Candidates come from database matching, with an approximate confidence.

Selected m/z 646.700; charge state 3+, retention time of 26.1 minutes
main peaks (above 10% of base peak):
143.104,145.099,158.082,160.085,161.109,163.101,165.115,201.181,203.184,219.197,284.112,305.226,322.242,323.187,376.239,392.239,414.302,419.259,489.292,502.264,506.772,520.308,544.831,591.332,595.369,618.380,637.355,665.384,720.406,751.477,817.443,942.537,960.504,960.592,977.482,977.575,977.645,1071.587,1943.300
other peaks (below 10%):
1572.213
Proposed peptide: [iTRAQ8plex]-NTAELQPESGK[iTRAQ8plex]R (confidence 0.90)
PTMs: an iTRAQ 8-plex tag on the N-terminus and an iTRAQ 8-plex tag on K11
Molecular formula: C68[13C]14H140N24[15N]2O27
Calculated monoisotopic mass: 1937.0792 Da
Backbone bonds with an ion: 4 of 11
Species: Homo sapiens
Peaks accounted for:
y6	977.575
b1	419.259
y6^2	489.292
b2	520.308
y4	751.477
y9-H2O^2	665.384
y4^2	376.239

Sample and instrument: In terms of species, the sample is from Homo sapiens. Conditions of this sample: strain: Calu-3; material: cells. Digest: trypsin. Spectra from TripleTOF 5600.